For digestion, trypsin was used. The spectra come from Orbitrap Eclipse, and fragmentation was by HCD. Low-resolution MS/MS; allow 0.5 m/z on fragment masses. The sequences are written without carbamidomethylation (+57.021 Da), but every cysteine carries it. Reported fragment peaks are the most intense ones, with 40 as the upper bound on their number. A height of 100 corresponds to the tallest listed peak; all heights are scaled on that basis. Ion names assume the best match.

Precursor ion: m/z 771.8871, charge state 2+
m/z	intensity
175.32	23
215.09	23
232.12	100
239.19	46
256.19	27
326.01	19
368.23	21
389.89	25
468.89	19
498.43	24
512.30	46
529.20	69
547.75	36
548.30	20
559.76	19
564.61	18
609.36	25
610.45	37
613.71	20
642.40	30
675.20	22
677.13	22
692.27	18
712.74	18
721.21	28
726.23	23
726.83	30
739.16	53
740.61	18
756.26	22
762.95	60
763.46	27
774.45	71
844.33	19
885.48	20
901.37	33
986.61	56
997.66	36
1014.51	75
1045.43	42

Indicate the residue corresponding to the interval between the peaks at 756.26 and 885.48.
The peaks are 129.22 apart, matching glutamate (E) with residue mass 129.04.

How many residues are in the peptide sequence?
Number of residues: 13.

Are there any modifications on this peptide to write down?
Nope.

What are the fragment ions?
  175.32 y1
  215.09 y2-NH3
  232.12 y2
  239.19 b2-NH3
  256.19 b2
  368.23 b3-NH3
  498.43 b4
  529.20 y5
  642.40 y6
  756.26 y7
  762.95 precursor-H2O++
  885.48 y8
  901.37 b7
  1014.51 b8
  1045.43 y9

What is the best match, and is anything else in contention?
VRELCENLPAEGR
Probability correct: 99%

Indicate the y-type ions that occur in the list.
y1, y2, y5, y6, y7, y8 and y9.